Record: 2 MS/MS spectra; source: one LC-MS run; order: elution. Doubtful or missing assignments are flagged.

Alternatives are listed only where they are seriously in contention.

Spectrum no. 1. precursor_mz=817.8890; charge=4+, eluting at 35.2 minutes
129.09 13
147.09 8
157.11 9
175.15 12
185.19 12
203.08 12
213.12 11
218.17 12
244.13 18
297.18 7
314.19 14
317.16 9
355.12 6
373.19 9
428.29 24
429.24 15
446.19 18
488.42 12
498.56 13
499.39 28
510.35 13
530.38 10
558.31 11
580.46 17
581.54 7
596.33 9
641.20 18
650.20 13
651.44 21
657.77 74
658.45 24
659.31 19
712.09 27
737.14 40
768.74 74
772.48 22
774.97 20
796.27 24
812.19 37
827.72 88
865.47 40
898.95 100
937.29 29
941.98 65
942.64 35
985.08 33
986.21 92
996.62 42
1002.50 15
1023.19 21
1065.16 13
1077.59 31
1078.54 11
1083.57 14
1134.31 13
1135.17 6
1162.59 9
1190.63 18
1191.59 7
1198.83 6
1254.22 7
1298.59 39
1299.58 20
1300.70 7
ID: SDNEETLGRPAQPPN(+0.98)AGESPHSPGVEDAPIAK
Certainty: favoured
Close rivals: SDNEETLGRPAQ(+0.98)PPNAGESPHSPGVEDAPIAK (outside chance)
Precursor neutral mass: 3267.527 Da
Explained peaks (best match): 129.09: y1-H2O | 147.09: y1 | 175.15: a2 | 185.19: b2-H2O | 203.08: b2 | 218.17: y2 | 314.19: y3-NH3 | 317.16: b3 | 428.29: y4 | 446.19: b4 | 499.39: y5 | 596.33: y6-H2O | 657.77: y20+++ | 796.27: y16++ | 827.72: y25+++ | 865.47: y26+++ | 898.95: y27+++ | 937.29: y19++ | 941.98: y28+++ | 985.08: y29+++ | 986.21: y20++ | 996.62: y10 | 1002.50: b9 | 1023.19: y30+++ | 1083.57: y11 | 1134.31: y23++ | 1298.59: b12 | 1299.58: b12 iso1

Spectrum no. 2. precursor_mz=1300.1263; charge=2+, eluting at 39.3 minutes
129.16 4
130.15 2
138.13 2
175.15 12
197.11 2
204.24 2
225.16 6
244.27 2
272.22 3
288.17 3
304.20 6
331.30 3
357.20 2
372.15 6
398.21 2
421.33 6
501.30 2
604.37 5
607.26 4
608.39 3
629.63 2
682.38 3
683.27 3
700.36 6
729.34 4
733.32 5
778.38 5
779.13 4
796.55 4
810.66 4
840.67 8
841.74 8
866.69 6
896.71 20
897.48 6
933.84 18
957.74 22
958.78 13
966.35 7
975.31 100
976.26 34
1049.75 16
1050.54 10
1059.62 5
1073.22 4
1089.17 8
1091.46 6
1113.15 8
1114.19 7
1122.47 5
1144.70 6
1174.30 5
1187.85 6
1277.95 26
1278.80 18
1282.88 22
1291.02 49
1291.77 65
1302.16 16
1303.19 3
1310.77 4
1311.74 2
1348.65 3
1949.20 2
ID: SHFECEKETPQSLAFTRGEVFR via the M+1 peak
Certainty: probable
Close rivals: none close
Modified residues: none | Protein match: Tight junction protein 2 (Tjp2, Q9Z0U1) | Position in protein: 591-612 | Precursor neutral mass: 2598.238 Da (M+1 peak) | Stretches of unproven order: S1-H2, K7-T9, P10-Q11, S12-R17, G18-E19, V20-F21
Explained peaks: 175.15: y1 | 197.11: a2 | 225.16: b2 | 304.20: y2-H2O | 372.15: b3 | 421.33: y3 | 501.30: b4 | 604.37: b5 | 607.26: y5 | 733.32: b6 | 933.84: y16++ | 1049.75: y18++ | 1091.46: b9 | 1187.85: y20++ | 1282.88: y11 | 1291.02: prec-H2O++

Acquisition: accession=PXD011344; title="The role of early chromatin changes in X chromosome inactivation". The sample comes from Mus musculus. Sample conditions: strain: TX1072 female embryonic stem cell line or derived clone; material: embryonic stem cell nuclear extract; extract: anti-FLAG immunoprecipitation, on-bead digest. The proteins had been digested by trypsin. MS instrument: Orbitrap Fusion | fragmentation: HCD. Expect fragment mass errors of up to 0.5 m/z.